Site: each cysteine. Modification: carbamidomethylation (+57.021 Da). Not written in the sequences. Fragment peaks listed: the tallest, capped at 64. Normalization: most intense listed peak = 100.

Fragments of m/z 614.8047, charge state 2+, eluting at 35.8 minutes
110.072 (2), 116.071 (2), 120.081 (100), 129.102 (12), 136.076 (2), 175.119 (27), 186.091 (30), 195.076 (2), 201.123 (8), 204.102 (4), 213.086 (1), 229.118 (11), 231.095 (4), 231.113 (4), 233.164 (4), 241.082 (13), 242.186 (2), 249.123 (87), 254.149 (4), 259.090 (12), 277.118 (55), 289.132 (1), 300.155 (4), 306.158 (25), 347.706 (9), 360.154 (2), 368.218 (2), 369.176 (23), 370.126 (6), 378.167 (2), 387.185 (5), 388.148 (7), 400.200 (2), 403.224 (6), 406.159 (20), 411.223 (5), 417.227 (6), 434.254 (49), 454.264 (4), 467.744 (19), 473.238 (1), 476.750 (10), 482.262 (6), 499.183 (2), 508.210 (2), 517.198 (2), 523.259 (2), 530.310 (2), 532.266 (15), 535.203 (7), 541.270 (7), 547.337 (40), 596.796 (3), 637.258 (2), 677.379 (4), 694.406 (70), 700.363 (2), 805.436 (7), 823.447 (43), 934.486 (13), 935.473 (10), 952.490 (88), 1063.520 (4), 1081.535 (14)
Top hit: FEEEFIKMR (99%)
Modified residues: none | Molecular formula: C56H85N13O16S | Calculated monoisotopic mass: 1227.5958 Da | Bonds covered: 8 of 8 | Source protein: Sorting nexin-9 (SNX9, Q9Y5X1) | Organism: Homo sapiens | Observed mass: 1227.595 Da | Order not shown by the fragments: none
Labelled peaks: 120.08 = imm F, 175.12 = y1, 231.10 = internal EE-CO, 241.08 = internal EE-H2O, 242.19 = internal IK, 249.12 = a2, 259.09 = internal EE, 277.12 = b2, 289.13 = y2-NH3, 306.16 = y2, 347.71 = y5++, 378.17 = a3, 388.15 = b3-H2O, 403.22 = y6-H2O++, 406.16 = b3, 417.23 = y3-NH3, 434.25 = y3, 467.74 = y7-H2O++, 476.75 = y7++, 517.20 = b4-H2O, 530.31 = y4-NH3, 532.27 = y8-H2O++, 535.20 = b4, 541.27 = y8++, 547.34 = y4, 677.38 = y5-NH3, 694.41 = y5, 805.44 = y6-H2O, 823.45 = y6, 934.49 = y7-H2O, 952.49 = y7, 1063.52 = y8-H2O, 1081.54 = y8

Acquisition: In terms of species, the sample is from Homo sapiens. Cleavage enzyme: trypsin. Fragmentation technique: HCD.